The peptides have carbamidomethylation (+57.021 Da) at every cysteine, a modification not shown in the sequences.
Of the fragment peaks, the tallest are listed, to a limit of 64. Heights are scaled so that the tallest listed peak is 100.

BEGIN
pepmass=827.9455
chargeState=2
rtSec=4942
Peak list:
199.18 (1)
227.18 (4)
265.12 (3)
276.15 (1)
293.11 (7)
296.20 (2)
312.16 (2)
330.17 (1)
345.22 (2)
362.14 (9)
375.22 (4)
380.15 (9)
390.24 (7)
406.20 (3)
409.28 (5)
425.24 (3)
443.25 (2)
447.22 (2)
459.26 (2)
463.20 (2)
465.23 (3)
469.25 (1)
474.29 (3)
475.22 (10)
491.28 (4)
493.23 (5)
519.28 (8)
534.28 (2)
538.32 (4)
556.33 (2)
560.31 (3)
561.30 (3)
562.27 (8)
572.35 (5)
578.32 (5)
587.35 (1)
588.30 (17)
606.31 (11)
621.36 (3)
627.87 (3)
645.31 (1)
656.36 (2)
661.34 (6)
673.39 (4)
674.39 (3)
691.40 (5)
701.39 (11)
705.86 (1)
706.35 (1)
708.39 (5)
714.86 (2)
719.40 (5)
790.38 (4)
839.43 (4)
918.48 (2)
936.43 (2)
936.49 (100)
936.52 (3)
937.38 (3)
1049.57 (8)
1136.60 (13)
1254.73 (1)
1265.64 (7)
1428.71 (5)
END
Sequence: LLYESIPMSFVVEK, probability 99%
PTMs: none
Elemental formula: C78H123N15O22S
Mass error: +4.6 ppm
Matched intensity: 79%
Bonds covered: 11 of 13
Order not shown by the fragments: E13-K14
Explained peaks: 936.49 (y8); 588.30 (b5-H2O); 1136.60 (y10); 701.39 (b6-H2O); 606.31 (b5); 380.15 (int YES); 362.14 (int YES-H2O); 519.28 (b4); 1049.57 (y9); 562.27 (int PMSFV); 390.24 (b3); 293.11 (int YE); 1265.64 (y11); 661.34 (int PMSFVV); 691.40 (a6); 578.32 (a5); 493.23 (int LYES); 719.40 (b6); 1428.71 (y12); 708.39 (y6); 227.18 (b2); 375.22 (y3); 491.28 (a4); 839.43 (y7); 406.20 (int LYE); 474.29 (y4); 621.36 (y5); 265.12 (int YE-CO); 463.20 (int PMSF); 918.48 (y8-H2O); 714.86 (y12++); 312.16 (int ESI-H2O); 199.18 (a2); 706.35 (y12-H2O++ M+1); 705.86 (y12-H2O++); 276.15 (y2); 330.17 (int ESI)

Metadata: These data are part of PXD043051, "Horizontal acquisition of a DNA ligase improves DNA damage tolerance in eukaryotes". Species sampled: Adineta vaga. Recorded for this sample: material: whole animal soluble protein extract. The proteins underwent trypsin digestion. Acquired on timsTOF Pro.